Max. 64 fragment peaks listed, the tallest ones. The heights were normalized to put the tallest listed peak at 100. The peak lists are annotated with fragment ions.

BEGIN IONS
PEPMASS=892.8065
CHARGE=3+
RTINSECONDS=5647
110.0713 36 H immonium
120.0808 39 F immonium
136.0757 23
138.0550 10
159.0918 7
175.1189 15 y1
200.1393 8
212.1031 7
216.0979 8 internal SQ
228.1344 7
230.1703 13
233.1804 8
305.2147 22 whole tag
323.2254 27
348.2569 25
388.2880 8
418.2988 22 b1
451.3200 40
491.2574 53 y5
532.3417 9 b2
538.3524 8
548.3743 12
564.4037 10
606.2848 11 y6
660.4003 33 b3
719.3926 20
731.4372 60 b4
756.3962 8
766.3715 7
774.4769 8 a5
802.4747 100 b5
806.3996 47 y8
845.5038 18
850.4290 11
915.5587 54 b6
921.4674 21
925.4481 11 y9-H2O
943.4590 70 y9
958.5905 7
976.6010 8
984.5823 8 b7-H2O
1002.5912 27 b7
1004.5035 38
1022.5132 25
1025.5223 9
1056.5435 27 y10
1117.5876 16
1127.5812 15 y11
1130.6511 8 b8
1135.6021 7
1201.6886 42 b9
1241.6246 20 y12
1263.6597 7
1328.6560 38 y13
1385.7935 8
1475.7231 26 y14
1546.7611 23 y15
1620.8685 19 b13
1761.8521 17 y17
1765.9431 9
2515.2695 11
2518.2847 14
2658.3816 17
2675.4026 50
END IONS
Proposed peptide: [+304.2071]-LNQAAISQAFSNALHSLDGATSR
Est. probability: 99%
Modifications: a TMTpro tag on the N-terminus; Elemental formula: C108[13C]7H187N33[15N]2O38; Calculated monoisotopic mass: 2675.3952 Da; Precursor error: +0.9 ppm; Explained intensity: 62%; Backbone bonds with an ion: 18 of 22; Protein match: RCG46046 (Astn1, A6ID38); Protein positions: 828-850; Stretches of unproven order: S16-L17, G19-S22

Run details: Sample origin: Rattus norvegicus. Conditions of this sample: material: hippocampus; time: aged (70 weeks old at start); tmt mix: ethanol gavage and water gavage rats; fraction: 15. The enzyme used for digestion was trypsin. The mass spectrometer used for acquisition was Q Exactive HF.